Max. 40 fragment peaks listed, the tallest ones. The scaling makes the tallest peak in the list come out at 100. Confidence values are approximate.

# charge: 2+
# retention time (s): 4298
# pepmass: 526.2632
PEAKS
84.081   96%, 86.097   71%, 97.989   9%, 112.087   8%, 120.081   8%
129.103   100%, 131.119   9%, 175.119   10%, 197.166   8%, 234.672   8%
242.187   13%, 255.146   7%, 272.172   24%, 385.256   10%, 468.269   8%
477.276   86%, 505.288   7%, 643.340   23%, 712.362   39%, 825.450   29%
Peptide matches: {"KIS[+79.9663]EELPR": "99%"}
Mods: phosphorylation on S3
Explained intensity: 73%
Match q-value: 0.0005
From protein: G-protein coupled receptors family 1 profile domain-containing protein (octr-1, Q7JP61)
Protein positions: 272-279
Measured neutral mass: 1050.512 Da
Residues the ladder does not order: K1-I2
Fragment ions: {"y1": 175.119, "y2": 272.172, "y3": 385.256, "y5": 643.340, "b2": 242.187, "y2-NH3": 255.146, "y6-H3PO4": 712.362, "y7-H3PO4": 825.450, "precursor-H3PO4 2+": 477.276, "immonium K-NH3": 84.081, "immonium L/I": 86.097, "immonium R-NH3": 112.087}

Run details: Sample species: Caenorhabditis elegans. The sample: material: whole animals, neuronal proteins labelled by TurboID; genotype: pan-neuronal pkc-1(A160E) gain of function; pan-neuronal TurboID; time: young adult; extract: streptavidin-enriched proteins, phosphopeptides. Digestion protease: trypsin. Tandem mass spectra were obtained on Q Exactive HF by means of HCD fragmentation.